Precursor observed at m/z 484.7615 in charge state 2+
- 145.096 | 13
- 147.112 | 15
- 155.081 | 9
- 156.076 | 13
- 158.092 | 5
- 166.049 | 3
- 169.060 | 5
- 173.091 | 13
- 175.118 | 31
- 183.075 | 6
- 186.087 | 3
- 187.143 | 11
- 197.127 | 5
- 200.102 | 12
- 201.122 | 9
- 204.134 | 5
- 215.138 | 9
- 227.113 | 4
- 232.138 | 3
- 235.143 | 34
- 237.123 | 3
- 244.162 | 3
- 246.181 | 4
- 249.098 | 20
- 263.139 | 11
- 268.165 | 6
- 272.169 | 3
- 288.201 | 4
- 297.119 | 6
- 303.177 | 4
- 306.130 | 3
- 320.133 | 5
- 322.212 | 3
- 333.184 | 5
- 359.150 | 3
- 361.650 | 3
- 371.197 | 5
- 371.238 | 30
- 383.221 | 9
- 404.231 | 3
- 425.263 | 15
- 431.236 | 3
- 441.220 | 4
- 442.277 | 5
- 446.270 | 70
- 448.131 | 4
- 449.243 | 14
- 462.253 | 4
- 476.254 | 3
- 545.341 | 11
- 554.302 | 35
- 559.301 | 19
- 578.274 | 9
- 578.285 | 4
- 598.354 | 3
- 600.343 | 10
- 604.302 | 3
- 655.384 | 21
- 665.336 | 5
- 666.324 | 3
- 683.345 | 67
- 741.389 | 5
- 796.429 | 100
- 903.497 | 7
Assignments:
175.12 → y1 +R
288.20 → y2 +L
425.26 → y3 +H
554.30 → y4 +E
683.35 → y5 +E
796.43 → y6 +L
449.24 → y7^2 +T
173.09 → b2 +AT
158.09 → y1-NH3
665.34 → y5-H2O
666.32 → y5-NH3
155.08 → b2-H2O
268.17 → b3-H2O
145.10 → a2
187.14 → int(TL-CO)
197.13 → int(TL-H2O)
215.14 → int(TL)
Sequences that fit:
1. ATLEEHLR [99%]
Modified residues: none
Theoretical neutral mass: 967.5087 Da
Bond coverage: 7 of 7
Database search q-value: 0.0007
Source protein: Centrosomal protein of 170 kDa (CEP170, Q5SW79)
Precursor neutral mass: 967.508 Da
Stretches of unproven order: none

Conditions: Sample: Homo sapiens. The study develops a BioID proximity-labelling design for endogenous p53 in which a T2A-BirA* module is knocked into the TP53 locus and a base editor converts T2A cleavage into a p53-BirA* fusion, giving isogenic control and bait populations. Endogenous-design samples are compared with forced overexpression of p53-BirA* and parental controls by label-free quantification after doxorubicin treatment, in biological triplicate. Experimental condition: strain: HCT116; material: cells; treatment: doxorubicin and biotin; dose: doxorubicin 1 µM; biotin 50 µM; time: 24 h; medium: McCoy's 5A with dialyzed FBS; extract: streptavidin enrichment of biotinylated proteins. Digest: trypsin. Acquisition was done on Q Exactive. The software merged each recognised isotope cluster into one peak at charge 1.